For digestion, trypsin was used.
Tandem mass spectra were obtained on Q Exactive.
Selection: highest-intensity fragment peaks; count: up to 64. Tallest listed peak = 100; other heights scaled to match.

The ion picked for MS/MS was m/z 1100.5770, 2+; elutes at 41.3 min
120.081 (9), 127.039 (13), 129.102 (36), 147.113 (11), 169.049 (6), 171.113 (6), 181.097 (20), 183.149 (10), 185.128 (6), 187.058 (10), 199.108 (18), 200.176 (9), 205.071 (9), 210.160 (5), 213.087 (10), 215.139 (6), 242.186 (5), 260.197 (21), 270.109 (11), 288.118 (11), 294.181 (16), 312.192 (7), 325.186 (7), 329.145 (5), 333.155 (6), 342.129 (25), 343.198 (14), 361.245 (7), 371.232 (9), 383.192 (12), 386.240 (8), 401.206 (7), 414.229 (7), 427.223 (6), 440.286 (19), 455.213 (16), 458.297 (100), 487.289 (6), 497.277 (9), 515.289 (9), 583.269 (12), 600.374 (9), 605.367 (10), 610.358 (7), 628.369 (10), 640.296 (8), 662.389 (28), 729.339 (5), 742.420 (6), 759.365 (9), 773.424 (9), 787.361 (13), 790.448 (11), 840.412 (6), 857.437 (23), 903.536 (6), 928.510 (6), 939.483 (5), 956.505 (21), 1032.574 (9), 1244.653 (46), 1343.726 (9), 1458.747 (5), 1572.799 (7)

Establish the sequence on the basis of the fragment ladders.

The precursor is at m/z 1100.5770, its charge is 2+, and its neutral mass is 2199.139 Da.

From a start of water plus a proton (19.018), the y ions read from the C-terminal end:
y1 147.113: +128.095 = K
y2 260.197: +113.084 = L/I
y3 361.245: +101.048 = T
y4 458.297: +97.052 = P
y5 605.367: +147.070 = F
y6 662.389: +57.022 = G
y7 790.448: +128.059 = Q
y8 903.536: +113.088 = L/I
y9 1032.574: +129.038 = E
y11 1244.653: +212.079 = tentatively D + P, order unknown
y12 1343.726: +99.073 = V
y13 1458.747: +115.021 = D
y14 1572.799: +114.052 = N
How far from the last y ion to MH+? 627.35 = a gap of unknown composition

b ladder from the N-terminus, baseline proton = 1.007:
b? 343.198: +342.191 = tentatively R + W, order unknown
b? 515.289: +172.091 = tentatively A + T, order unknown
b? 628.369: +113.080 = L/I
b? 857.437: +229.068 = tentatively D + N, order unknown
b? 956.505: +99.068 = V

That gives {342.191}{172.091}LNDV{212.079}ELQGFPTLK; these steps do not settle the rest. Mass does not tell L from I, so L stands for either.

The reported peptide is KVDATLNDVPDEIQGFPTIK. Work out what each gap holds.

- KVD: calculated 342.190, observed 342.191
- AT: calculated 172.085, observed 172.091
- PD: calculated 212.080, observed 212.079
The whole peptide comes to 2199.142 Da, against 2199.139 measured.

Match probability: 0.99
Identified fragments: 120.081 [immonium F]; 129.102 [y1-H2O]; 147.113 [y1]; 171.113 [internal PT-CO]; 181.097 [internal PT-H2O]; 199.108 [internal PT]; 200.176 [a2]; 210.160 [b2-H2O]; 213.087 [internal PD]; 215.139 [internal TL]; 242.186 [y2-H2O]; 260.197 [y2]; 270.109 [internal DAT-H2O]; 288.118 [internal DAT]; 294.181 [internal PTI-H2O]; 312.192 [internal PTI]; 325.186 [b3-H2O]; 329.145 [internal NDV]; 333.155 [internal QGF]; 342.129 [internal PDE]; 343.198 [b3]; 361.245 [y3]; 401.206 [internal DATL]; 440.286 [y4-H2O]; 455.213 [internal PDEI]; 458.297 [y4]; 487.289 [a5]; 497.277 [b5-H2O]; 515.289 [b5]; 583.269 [internal PDEIQ]; 600.374 [a6]; 605.367 [y5]; 610.358 [b6-H2O]; 628.369 [b6]; 640.296 [internal PDEIQG]; 662.389 [y6]; 773.424 [y7-NH3]; 790.448 [y7]; 840.412 [b8-NH3]; 857.437 [b8]; 903.536 [y8]; 928.510 [a9]; 939.483 [b9-NH3]; 956.505 [b9]; 1032.574 [y9]; 1244.653 [y11]; 1343.726 [y12]; 1458.747 [y13]; 1572.799 [y14]